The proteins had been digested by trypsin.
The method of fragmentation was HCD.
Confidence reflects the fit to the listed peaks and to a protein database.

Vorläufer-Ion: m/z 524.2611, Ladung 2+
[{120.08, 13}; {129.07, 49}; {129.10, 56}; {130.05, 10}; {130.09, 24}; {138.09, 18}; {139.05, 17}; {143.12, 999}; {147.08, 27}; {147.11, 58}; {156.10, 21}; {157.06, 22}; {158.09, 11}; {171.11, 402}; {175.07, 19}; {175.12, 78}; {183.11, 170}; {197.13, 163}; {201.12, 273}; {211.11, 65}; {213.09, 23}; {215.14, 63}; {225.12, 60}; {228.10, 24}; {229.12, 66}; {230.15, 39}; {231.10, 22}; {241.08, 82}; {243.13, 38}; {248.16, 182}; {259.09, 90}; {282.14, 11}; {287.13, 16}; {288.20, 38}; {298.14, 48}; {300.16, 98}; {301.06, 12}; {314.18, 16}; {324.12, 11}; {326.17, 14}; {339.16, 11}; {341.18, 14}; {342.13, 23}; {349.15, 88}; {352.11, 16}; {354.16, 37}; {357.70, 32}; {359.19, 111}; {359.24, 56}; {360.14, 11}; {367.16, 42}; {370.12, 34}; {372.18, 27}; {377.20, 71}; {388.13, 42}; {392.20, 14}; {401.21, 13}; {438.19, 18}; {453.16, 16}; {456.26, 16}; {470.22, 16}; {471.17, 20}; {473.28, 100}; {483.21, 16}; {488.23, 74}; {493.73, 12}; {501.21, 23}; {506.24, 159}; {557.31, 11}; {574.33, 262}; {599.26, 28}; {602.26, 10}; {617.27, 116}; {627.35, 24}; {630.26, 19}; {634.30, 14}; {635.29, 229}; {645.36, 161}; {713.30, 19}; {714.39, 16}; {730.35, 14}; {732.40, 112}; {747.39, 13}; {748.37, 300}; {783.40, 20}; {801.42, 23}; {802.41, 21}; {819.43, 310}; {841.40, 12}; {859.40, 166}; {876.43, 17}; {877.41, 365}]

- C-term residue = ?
  Lysine, symbol K.

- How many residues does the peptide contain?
  Number of residues: 9.

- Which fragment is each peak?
  129.10 -> y1-H2O, 130.09 -> y1-NH3, 143.12 -> a2, 147.11 -> y1, 171.11 -> b2, 201.12 -> internal VE-CO, 211.11 -> internal VE-H2O, 213.09 -> internal Q[Deamidated]T-H2O, 215.14 -> internal EI-CO, 225.12 -> internal EI-H2O, 229.12 -> internal VE, 230.15 -> y2-H2O, 231.10 -> internal Q[Deamidated]T, 241.08 -> internal EE-H2O, 243.13 -> internal EI, 248.16 -> y2, 259.09 -> internal EE, 282.14 -> b3-H2O, 300.16 -> b3, 342.13 -> internal EQ[Deamidated]T-H2O, 354.16 -> internal EIE-H2O, 359.19 -> y3-H2O, 360.14 -> internal EQ[Deamidated]T, 370.12 -> internal EEQ[Deamidated]-H2O, 372.18 -> internal EIE, 377.20 -> y3, 388.13 -> internal EEQ[Deamidated], 488.23 -> y4-H2O, 501.21 -> internal EIEE, 506.24 -> y4, 617.27 -> y5-H2O, 635.29 -> y5, 730.35 -> y6-H2O, 748.37 -> y6, 859.40 -> y7-H2O, 877.41 -> y7

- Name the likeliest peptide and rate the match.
  AVEIEEQ[Deamidated]TK (high, 99%)